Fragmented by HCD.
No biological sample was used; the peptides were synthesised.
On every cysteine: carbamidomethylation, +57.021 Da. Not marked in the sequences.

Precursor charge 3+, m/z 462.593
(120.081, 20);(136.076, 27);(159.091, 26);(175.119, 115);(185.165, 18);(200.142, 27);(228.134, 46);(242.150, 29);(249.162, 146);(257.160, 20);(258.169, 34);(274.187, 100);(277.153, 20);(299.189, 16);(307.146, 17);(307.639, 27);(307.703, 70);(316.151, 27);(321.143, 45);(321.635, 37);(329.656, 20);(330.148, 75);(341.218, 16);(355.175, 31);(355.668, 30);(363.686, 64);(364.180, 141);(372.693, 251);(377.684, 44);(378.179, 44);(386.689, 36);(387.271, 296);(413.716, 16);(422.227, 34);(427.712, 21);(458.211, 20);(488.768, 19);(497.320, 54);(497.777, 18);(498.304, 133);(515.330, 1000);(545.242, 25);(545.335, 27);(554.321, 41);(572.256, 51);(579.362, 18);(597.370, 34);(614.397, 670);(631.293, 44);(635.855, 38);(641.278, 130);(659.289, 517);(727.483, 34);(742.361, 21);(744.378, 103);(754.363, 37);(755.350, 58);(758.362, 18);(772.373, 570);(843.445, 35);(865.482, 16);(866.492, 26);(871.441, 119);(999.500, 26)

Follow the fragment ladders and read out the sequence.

For the precursor at m/z 462.593 in charge state 3+, the neutral mass is 1384.757 Da.

y series, C-terminal end first, starting from the mass of water plus a proton (19.018):
y1 175.119: +156.101 = R
y2 274.187: +99.068 = V
y3 387.271: +113.084 = L/I
y4 515.330: +128.059 = Q
y5 614.397: +99.067 = V
y6 727.483: +113.086 = L/I
Step from the final y ion to the whole peptide (MH+): 658.28 = a gap, left open

The b ions, taken from the N-terminus, build up from a proton (1.007):
b? 458.211: +457.204 = a gap, left open
b? 572.256: +114.045 = N
b? 659.289: +87.033 = S
b? 772.373: +113.084 = L/I
b? 871.441: +99.068 = V
b? 999.500: +128.059 = Q
Last b ion to whole peptide (MH+, less water): 368.25 = a gap, left open

Combined: [gap 457.204]NSLVQLVR. These steps give only the mass of each gap. Mass does not tell L from I, so L stands for either.

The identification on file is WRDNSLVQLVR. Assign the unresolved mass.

457.204 Da is WRD, whose residues add up to 457.207.
Calculated mass 1384.758 Da; observed 1384.757 Da.

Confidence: 0.98
Annotation: 515.33 = y4 | 614.40 = y5 | 772.37 = b6 | 659.29 = b5 | 387.27 = y3 | 498.30 = y4-NH3 | 641.28 = b5-H2O | 871.44 = b7 | 175.12 = y1 | 744.38 = a6 | 274.19 = y2 | 330.15 = b5^2+ | 307.70 = y5^2+ | 755.35 = b6-NH3 | 497.32 = y4-H2O | 572.26 = b4 | 228.13 = int. VQ | 321.14 = b5-H2O^2+ | 377.68 = b6-H2O^2+ | 631.29 = a5 | 378.18 = b6-NH3^2+ | 754.36 = b6-H2O | 321.64 = b5-NH3^2+ | 386.69 = b6^2+ | 843.45 = a7 | 727.48 = y6 | 258.17 = y4^2+ | 597.37 = y5-NH3 | 242.15 = int. QL | 999.50 = b8 | 159.09 = W immonium | 427.71 = b7-NH3^2+ | 458.21 = b3 | 257.16 = y2-NH3 | 341.22 = int. LVQ | 299.19 = y5-NH3^2+